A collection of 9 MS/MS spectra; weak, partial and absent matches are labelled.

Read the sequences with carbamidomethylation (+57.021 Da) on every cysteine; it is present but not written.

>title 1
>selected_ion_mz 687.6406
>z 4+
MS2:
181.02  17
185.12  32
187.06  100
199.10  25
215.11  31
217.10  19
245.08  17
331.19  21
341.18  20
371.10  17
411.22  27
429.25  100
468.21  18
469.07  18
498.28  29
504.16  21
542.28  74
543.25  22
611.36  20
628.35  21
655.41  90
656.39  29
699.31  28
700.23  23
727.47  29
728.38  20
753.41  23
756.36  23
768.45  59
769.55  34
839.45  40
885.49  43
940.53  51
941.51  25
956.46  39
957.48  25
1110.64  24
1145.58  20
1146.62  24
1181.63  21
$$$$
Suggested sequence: LHTYLAGEAPTLADLAAVTALLLPFR[Label:13C(6)15N(4)]
Probability: 0.99
Close rivals: nothing close
Assignments: y3 = 429.25, y5 = 655.41, y4 = 542.28, y6 = 768.45, y8 = 940.53, b8 = 885.49, y7 = 839.45, b9 = 956.46, y6 iso1 = 769.55, y1 = 185.12, y3^2+ = 215.11, b14^2+ = 727.47, y5 iso1 = 656.39, b6 = 699.31, y3-18 = 411.22, b9 iso1 = 957.48, y8 iso1 = 941.51, y10 = 1110.64, b7 = 756.36, y4 iso1 = 543.25, b5 = 628.35, y11 = 1181.63

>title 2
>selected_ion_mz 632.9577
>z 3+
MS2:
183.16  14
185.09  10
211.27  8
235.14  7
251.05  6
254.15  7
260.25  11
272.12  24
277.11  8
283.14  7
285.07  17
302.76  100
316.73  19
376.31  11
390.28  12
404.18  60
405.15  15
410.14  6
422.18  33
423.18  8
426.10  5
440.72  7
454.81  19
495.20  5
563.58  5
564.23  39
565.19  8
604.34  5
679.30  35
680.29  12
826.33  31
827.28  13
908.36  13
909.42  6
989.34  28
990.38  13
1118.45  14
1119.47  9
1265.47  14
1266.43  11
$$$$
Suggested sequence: HFHPLFEYFDYESR[Label:13C(6)15N(4)]
Probability: 0.99
Close rivals: nothing close
Assignments: b3-18 = 404.18, y4 = 564.23, y5 = 679.30, b3 = 422.18, y6 = 826.33, y7 = 989.34, y2 = 272.12, b5^2+ = 316.73, b7^2+ = 454.81, b2 = 285.07, b3-18 iso1 = 405.15, y8 = 1118.45, y9 = 1265.47, y7 iso1 = 990.38, y6 iso1 = 827.28, b7 = 908.36, b6^2+ = 390.28, y5 iso1 = 680.29, b4^2+ = 260.25, y9 iso1 = 1266.43, y1 = 185.09, y8 iso1 = 1119.47, b3 iso1 = 423.18, y4 iso1 = 565.19, y2-18 = 254.15, b7 iso1 = 909.42, a5 = 604.34, y7^2+ = 495.20

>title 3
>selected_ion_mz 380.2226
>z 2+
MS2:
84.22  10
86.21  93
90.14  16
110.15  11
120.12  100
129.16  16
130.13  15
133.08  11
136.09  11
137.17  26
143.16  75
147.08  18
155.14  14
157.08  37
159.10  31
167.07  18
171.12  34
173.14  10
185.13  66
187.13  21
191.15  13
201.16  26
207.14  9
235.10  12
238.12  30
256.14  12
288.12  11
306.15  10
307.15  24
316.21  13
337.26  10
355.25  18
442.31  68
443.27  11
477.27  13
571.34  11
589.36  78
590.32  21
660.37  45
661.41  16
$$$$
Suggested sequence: VAFSVAR[Label:13C(6)15N(4)]
Probability: 0.99
Close rivals: nothing close
Assignments: immonium F = 120.12, y5 = 589.36, a2 = 143.16, y4 = 442.31, y1 = 185.13, y6 = 660.37, b2 = 171.12, y2-18 = 238.12, y5 iso1 = 590.32, y1-18 = 167.07, y3 = 355.25, y6 iso1 = 661.41, y2 = 256.14, y5-18 = 571.34, y4 iso1 = 443.27, y3-18 = 337.26

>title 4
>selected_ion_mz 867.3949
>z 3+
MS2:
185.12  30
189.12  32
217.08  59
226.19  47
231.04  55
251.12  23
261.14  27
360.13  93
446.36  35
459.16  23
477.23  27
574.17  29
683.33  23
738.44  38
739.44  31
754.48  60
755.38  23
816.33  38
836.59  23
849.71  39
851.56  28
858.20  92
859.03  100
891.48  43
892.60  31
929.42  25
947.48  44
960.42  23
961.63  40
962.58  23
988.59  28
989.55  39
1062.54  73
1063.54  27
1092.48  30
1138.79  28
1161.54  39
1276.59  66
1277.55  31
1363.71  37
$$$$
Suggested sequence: SEMEMAHLYSLCDAAHAQTEVAK[Label:13C(6)15N(2)]
Probability: 0.99
Close rivals: nothing close
Assignments: y19^2+ = 1062.54, y7 = 754.48, b2 = 217.08, y2 = 226.19, y8 = 891.48, y17^2+ = 961.63, b7 = 816.33, y8^2+ = 446.36, a2 = 189.12, y8 iso1 = 892.60, b9 = 1092.48, b20^2+ = 1138.79, b4 = 477.23, b8 = 929.42, y6 = 683.33, y7 iso1 = 755.38, y9 = 962.58, y15^2+ = 836.59, b4-18 = 459.16

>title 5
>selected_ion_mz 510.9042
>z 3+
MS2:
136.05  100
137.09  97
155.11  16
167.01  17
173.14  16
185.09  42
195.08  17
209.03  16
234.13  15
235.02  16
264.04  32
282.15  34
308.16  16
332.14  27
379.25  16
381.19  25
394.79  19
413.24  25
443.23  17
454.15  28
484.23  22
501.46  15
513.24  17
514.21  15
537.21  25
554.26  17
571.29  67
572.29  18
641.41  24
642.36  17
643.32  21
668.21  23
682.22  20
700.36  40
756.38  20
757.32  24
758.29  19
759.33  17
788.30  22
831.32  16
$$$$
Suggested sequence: K[Label:13C(6)15N(2)]VEGDMYESANNR[Label:13C(6)15N(4)]
Probability: 0.99
Close rivals: nothing close
Assignments: immonium Y = 136.05, y5 = 571.29, y1 = 185.09, y6 = 700.36, y2-17 = 282.15, b5 = 537.21, y3 = 413.24, b6 = 668.21, y4 = 484.23, y5 iso1 = 572.29, y5-17 = 554.26, b7 = 831.32

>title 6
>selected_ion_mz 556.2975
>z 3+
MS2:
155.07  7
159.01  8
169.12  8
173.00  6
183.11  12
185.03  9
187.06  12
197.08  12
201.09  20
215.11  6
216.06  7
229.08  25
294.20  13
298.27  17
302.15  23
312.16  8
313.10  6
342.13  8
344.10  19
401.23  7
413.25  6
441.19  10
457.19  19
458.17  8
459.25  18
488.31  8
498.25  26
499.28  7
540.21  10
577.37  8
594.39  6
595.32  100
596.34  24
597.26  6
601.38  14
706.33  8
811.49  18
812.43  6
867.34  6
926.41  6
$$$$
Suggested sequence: LDLDLTADSQPPVFK[Label:13C(6)15N(2)]
Probability: 0.99
Close rivals: nothing close
Assignments: y5 = 595.32, y4 = 498.25, b2 = 229.08, y5 iso1 = 596.34, y2 = 302.15, a2 or y3^2+ = 201.09, b4 = 457.19, y5^2+ = 298.27, y10-18^2+ = 540.21, b3 = 342.13, b4 iso1 = 458.17, y5-18 = 577.37, y6-17 = 706.33, y1 = 155.07, y3 = 401.23, y4 iso1 = 499.28, b9-18 = 926.41

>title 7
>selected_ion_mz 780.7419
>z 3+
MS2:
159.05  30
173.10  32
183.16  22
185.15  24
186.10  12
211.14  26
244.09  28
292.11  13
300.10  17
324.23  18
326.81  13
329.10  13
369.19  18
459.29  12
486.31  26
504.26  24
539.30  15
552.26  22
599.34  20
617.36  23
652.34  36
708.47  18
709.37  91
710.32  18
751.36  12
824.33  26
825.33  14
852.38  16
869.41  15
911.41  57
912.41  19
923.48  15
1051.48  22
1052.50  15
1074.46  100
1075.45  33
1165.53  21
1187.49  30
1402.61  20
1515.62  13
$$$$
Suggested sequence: no confident match

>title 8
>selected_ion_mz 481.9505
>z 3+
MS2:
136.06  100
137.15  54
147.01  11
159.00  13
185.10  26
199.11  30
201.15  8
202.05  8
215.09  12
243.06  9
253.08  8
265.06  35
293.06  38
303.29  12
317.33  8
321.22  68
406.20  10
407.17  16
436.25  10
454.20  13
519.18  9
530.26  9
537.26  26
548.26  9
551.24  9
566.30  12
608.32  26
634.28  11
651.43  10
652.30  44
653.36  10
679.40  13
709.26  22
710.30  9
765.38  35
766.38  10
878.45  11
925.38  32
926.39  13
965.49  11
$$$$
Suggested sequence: K[Label:13C(6)15N(2)]LASASLLDTDK[Label:13C(6)15N(2)]R[Label:13C(6)15N(4)]
Probability: 0.99
Close rivals: nothing close
Assignments: y2 or b3 = 321.22, y5 = 652.30, y6 = 765.38, y1 = 185.10, y4 = 537.26, b7 = 679.40, b9^2+ = 454.20, b3-18 or y2-18 = 303.29, b6 = 566.30, y8 = 965.49, y5-18 = 634.28, y7 = 878.45, y6 iso1 = 766.38, y3 = 436.25, y5 iso1 = 653.36, y9^2+ or y4-18 = 519.18, b6-18 = 548.26

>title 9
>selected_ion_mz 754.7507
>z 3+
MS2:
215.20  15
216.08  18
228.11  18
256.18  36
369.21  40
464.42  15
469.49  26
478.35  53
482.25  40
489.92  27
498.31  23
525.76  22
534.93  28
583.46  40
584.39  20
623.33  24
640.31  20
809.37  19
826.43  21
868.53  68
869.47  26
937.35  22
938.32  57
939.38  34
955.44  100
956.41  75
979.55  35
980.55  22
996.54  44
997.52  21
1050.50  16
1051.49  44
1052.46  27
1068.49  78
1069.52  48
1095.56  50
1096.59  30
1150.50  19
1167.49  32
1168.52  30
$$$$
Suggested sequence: QLNHFWEIVVQDGITLITK[Label:13C(6)15N(2)]
Probability: 0.99
Close rivals: nothing close
Assignments: b7 = 955.44, b8 = 1068.49, b7 iso1 = 956.41, y8 = 868.53, b7^2+ = 478.35, y10 = 1095.56, b8 iso1 = 1069.52, y9 = 996.54, b8-17 = 1051.49, y5 = 583.46, y3 = 369.21, y4 = 482.25, y2 = 256.18, b9 = 1167.49, y10 iso1 = 1096.59, b9 iso1 = 1168.52, b8^2+ = 534.93, y9-18^2+ = 489.92, b8-17 iso1 = 1052.46, y8 iso1 = 869.47, b5-17 = 623.33, b7-18 = 937.35, b6 = 826.43, y9 iso1 = 997.52, b5 = 640.31, b9-17 = 1150.50, b6-17 = 809.37, b8-18 = 1050.50

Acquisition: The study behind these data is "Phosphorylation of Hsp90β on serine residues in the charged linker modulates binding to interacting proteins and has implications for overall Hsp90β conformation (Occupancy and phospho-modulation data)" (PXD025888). The origin of the sample is Homo sapiens. The instrument used was Orbitrap Fusion. The fragment scans are low resolution (about ±0.5 m/z).